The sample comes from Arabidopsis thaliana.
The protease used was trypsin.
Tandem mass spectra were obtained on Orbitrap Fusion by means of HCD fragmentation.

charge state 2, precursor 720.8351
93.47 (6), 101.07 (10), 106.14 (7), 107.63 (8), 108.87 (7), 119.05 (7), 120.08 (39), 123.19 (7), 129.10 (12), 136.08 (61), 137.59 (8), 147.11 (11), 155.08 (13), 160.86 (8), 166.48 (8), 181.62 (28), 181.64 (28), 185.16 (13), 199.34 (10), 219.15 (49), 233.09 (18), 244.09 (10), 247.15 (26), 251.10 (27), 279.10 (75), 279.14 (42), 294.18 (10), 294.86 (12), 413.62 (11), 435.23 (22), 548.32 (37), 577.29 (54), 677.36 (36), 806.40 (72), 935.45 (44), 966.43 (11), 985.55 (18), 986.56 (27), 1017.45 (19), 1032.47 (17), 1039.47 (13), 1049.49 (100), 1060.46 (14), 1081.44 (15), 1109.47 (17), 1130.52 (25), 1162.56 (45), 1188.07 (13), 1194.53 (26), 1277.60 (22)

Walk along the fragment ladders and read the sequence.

With a charge of 2+, the precursor at m/z 720.8351 amounts to 1439.656 Da as a neutral molecule.

y ions in order from the C-terminus, measured from water plus a proton (19.018):
y2 279.14: +260.12 = a gap that fits L/I + M(+15.99), or P + Y (order open)
y3 435.23: +156.09 = R
y4 548.32: +113.09 = L/I
y5 677.36: +129.04 = E
y6 806.40: +129.04 = E
y7 935.45: +129.05 = E
y8 1049.49: +114.04 = N
y10 1277.60: +228.11 = a gap that fits D + L/I, or E + V, or M + P (order open)
From the final y ion to the full peptide (MH+): 163.06 = Y

Reading, N- to C-terminus: Y<gap 228.11>NEEELR<gap 260.12> (unresolved stretches are given as masses). Mass does not tell L from I, so L stands for either.

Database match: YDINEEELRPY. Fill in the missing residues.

- DI: calculated 228.111, observed 228.11
- PY: calculated 260.116, observed 260.12
The whole peptide comes to 1439.657 Da, against 1439.656 measured.

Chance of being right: 99%
Explained peaks: 279.14 is y2 | 435.23 is y3 | 548.32 is y4 | 677.36 is y5 | 806.40 is y6 | 935.45 is y7 | 1049.49 is y8 | 1277.60 is y10 | 279.10 is b2 | 1032.47 is y8-NH3 | 251.10 is a2 | 244.09 is internal-NE | 136.08 is immonium Y